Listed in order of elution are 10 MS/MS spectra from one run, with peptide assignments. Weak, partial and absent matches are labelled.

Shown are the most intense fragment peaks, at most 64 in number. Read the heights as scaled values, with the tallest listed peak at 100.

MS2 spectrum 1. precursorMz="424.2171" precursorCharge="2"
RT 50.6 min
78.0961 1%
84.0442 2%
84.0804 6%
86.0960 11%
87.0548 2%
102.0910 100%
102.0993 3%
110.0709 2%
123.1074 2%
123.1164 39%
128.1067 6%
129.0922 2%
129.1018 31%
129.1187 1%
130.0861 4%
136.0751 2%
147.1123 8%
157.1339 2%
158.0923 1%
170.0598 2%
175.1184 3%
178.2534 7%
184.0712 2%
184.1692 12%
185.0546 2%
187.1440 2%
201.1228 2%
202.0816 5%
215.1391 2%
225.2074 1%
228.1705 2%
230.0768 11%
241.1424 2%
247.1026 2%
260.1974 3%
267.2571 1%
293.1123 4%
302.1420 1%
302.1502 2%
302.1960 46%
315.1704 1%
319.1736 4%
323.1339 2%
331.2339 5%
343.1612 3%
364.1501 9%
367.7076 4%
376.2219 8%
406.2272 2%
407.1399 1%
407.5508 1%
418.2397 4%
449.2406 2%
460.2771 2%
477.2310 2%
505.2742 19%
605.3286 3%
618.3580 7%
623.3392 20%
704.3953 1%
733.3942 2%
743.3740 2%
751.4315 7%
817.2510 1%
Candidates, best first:
#1 NDLSVSGR (prob. 0.99)
Interpreted peaks:
505.27  y5
86.10  Imm-L/I
230.08  b2
618.36  y6
202.08  a2
418.24  y4
319.17  y3
343.16  b3
175.12  y1
87.05  a1
733.39  y7
158.09  y1-NH3
302.14  y3-NH3
315.17  a3

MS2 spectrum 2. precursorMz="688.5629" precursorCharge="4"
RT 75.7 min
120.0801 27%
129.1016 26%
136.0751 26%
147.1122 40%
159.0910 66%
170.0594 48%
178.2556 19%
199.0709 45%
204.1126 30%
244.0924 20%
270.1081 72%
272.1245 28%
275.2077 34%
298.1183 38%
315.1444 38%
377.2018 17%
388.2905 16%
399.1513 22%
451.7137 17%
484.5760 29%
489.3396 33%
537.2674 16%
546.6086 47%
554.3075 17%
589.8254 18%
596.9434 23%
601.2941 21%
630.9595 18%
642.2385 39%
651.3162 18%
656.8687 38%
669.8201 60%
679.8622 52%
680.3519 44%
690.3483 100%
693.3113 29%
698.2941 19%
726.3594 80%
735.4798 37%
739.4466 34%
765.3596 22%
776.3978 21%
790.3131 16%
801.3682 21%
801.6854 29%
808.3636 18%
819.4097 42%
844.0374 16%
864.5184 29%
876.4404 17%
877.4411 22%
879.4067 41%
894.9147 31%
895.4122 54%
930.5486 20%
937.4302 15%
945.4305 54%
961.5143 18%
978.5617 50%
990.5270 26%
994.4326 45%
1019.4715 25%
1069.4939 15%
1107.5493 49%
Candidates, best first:
#1 WQQGNTFTC[+47.9847]SVLHEGLHNHHTEK (prob. 0.40)
#2 something unlisted (prob. 0.60)
Interpreted peaks:
726.36  y12(2+)
159.09  Imm-W
669.82  y11(2+)
945.43  y16(2+)
895.41  y15(2+) isotope
546.61  y14(3+)
819.41  y14(2+)
147.11  y1
315.14  b2
298.12  b2-NH3
894.91  y15(2+)
484.58  y12(3+)
120.08  Imm-F
129.10  y1-H2O
596.94  y15(3+)
765.36  y6
601.29  y10(2+)
698.29  b6-NH3
651.32  y5
451.71  y7(2+)
377.20  y3
1069.49  y18(2+)

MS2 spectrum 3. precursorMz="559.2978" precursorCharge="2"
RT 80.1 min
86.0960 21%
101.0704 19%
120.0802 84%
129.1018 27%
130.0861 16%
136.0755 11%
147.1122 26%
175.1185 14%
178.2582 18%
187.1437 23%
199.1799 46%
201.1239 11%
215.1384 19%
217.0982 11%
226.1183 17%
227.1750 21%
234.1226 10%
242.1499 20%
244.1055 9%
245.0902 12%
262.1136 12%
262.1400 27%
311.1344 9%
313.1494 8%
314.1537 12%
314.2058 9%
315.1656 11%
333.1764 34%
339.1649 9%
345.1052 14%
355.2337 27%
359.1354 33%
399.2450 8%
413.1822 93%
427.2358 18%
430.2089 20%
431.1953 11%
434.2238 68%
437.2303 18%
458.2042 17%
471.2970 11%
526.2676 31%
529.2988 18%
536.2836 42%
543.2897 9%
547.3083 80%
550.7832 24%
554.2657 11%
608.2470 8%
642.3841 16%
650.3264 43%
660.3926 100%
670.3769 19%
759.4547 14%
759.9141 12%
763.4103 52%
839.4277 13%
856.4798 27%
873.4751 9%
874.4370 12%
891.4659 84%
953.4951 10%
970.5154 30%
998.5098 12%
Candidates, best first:
#1 FNN(-nh3)VLLTADK (prob. 0.75)
#2 something unlisted (prob. 0.25)
Interpreted peaks:
660.39  y6
120.08  Imm-F
547.31  y5
434.22  y4
199.18  internal-LL-CO
333.18  y3
359.14  b3
970.52  y9
129.10  y1-H2O
262.14  y2
856.48  y8
147.11  y1
550.78  precursor-NH3(2+)
187.14  internal-LT-CO
227.18  internal-LL
86.10  Imm-L/I
430.21  a4
215.14  internal-LT
529.30  y5-H2O
458.20  b4
130.09  y1-NH3
642.38  y6-H2O
759.45  y7
839.43  b8-NH3
245.09  b2-NH3
262.11  b2
315.17  y3-H2O
554.27  b5-NH3
234.12  a2
953.50  y9-NH3
244.11  b2-H2O
311.13  internal-NN(-nh3)V

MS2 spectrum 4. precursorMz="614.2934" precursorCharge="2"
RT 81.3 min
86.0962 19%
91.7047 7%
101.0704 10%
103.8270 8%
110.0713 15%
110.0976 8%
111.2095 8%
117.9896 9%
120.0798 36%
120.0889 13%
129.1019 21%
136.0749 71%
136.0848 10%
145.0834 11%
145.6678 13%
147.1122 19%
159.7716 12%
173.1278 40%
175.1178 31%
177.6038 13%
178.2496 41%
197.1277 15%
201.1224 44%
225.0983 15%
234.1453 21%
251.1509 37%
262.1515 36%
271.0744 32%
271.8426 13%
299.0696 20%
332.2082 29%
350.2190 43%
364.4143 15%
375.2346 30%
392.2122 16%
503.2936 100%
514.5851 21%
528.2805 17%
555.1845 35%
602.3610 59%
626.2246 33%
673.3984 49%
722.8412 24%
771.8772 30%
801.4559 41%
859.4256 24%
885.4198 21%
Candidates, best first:
#1 C[+47.9847]FQQAVQLSR (prob. 0.40)
#2 something unlisted (prob. 0.60)
Interpreted peaks:
503.29  y4
602.36  y5
673.40  y6
201.12  internal-LS
801.46  y7
173.13  internal-LS-CO
120.08  Imm-F
262.15  y2
555.18  b4
626.22  b5
271.07  a2
175.12  y1
375.23  y3
299.07  b2
86.10  Imm-L/I
101.07  Imm-Q

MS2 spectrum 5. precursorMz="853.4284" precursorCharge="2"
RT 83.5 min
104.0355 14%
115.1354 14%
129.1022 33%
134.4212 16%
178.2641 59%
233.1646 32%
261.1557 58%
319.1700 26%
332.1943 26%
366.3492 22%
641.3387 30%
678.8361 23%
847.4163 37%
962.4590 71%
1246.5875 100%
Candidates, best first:
#1 LFAQGNIDNDLSVSGR (prob. 0.90)
Interpreted peaks:
1246.59  y12
962.46  y9
261.16  b2
847.42  y8
233.16  a2
332.19  b3
319.17  y3

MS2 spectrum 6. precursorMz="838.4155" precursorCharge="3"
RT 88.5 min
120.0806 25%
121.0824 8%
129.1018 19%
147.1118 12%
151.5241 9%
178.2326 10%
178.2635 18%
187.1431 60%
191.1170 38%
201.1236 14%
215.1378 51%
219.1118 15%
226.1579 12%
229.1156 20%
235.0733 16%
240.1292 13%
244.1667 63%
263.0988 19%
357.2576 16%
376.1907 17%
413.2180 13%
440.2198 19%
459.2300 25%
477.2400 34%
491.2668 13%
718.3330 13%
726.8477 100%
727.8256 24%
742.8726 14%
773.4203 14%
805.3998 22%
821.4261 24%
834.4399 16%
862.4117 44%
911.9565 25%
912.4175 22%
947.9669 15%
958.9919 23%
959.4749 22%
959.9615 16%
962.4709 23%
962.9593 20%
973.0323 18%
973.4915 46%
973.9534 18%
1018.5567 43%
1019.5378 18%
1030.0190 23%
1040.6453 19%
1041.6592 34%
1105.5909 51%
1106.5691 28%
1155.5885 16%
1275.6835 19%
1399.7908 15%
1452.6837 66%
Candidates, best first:
#1 TLFDITVN(deam)GVPEAGNYHASIHEK (prob. 0.80)
#2 something unlisted (prob. 0.20)
Interpreted peaks:
726.85  y13(2+)
1452.68  y13
187.14  a2
215.14  b2
862.41  y16(2+)
477.24  b4
120.08  Imm-F
911.96  y17(2+)
459.23  b4-H2O
821.43  y7
962.47  b9
129.10  y1-H2O
718.33  y13-NH3(2+)
413.22  y3
147.11  y1

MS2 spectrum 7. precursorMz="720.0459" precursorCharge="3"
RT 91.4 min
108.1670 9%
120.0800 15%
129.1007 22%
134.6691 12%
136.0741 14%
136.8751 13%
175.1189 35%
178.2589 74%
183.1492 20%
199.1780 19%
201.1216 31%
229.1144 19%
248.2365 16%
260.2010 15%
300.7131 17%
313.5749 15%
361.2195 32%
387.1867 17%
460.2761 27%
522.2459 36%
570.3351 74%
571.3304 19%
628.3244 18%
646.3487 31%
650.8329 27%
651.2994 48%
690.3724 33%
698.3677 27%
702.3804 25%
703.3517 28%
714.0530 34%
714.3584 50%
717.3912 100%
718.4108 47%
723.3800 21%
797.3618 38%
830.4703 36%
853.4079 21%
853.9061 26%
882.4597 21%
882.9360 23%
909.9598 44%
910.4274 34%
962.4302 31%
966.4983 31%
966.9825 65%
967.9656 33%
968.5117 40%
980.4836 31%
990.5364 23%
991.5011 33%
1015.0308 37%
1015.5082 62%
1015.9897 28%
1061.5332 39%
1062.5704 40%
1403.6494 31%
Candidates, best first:
#1 KPILISAAEEDHIFPANLR + an aluminium ion in place of three protons (+23.958 Da) (site open) (prob. 0.40)
#2 something unlisted (prob. 0.60)
Interpreted peaks:
717.39  y6
570.34  y5
966.98  y17(2+)
1015.51  y18(2+)
714.36  precursor-NH3(3+)
797.36  y14(2+)
175.12  y1
714.05  precursor-H2O(3+)
853.91  y15(2+)
120.08  Imm-F

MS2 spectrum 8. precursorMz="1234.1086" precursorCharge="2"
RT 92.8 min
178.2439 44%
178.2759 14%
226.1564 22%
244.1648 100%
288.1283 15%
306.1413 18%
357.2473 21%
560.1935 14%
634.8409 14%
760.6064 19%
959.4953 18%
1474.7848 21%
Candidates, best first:
#1 FAAMMALSSAAEGC[+71.0371]ADVLIGEIPK with an M+1 precursor (prob. 0.60)
#2 something unlisted (prob. 0.40)
Interpreted peaks:
244.16  y2
226.16  y2-H2O
357.25  y3
634.84  y12-NH3(2+)

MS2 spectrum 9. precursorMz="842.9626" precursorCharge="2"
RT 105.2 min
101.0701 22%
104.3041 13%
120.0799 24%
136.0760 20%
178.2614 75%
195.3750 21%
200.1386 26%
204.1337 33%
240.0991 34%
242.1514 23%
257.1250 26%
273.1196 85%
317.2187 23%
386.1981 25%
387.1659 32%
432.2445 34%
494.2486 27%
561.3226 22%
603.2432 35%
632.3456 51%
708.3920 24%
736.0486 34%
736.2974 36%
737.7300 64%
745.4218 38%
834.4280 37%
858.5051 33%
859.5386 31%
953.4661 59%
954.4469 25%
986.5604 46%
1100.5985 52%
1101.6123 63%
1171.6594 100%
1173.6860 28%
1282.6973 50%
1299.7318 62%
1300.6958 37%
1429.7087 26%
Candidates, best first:
#1 SGQLQANGALIASLWR (prob. 0.99)
Interpreted peaks:
1171.66  y11
273.12  b3
1299.73  y12
1100.60  y10
632.35  y5
1282.70  y12-NH3
986.56  y9
745.42  y6
834.43  precursor-NH3(2+)
858.51  y7
386.20  b4
561.32  y4
101.07  Imm-Q

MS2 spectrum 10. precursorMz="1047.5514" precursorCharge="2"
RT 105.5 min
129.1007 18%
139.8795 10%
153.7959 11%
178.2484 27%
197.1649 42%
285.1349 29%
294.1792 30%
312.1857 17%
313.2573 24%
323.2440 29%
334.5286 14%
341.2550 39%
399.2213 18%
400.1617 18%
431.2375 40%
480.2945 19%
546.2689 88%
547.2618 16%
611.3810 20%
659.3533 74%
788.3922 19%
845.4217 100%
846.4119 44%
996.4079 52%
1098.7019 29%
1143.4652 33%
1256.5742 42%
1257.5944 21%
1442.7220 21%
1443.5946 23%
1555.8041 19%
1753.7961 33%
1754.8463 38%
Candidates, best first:
#1 KVLPTLSVLFC[+47.9847]GEIDHFK (prob. 0.40)
#2 something unlisted (prob. 0.60)
Interpreted peaks:
845.42  y7
546.27  y4
659.35  y5
996.41  y8
1256.57  y10
431.24  y3
341.26  b3
1143.47  y9
294.18  y2
285.13  internal-HF
323.24  b3-H2O
1098.70  b10
313.26  a3
611.38  internal-PTLSVL
788.39  y6
399.22  internal-PTLS
400.16  internal-DHF
129.10  y1-H2O

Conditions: Protein cleavage by trypsin. For these spectra the fragmentation method was HCD.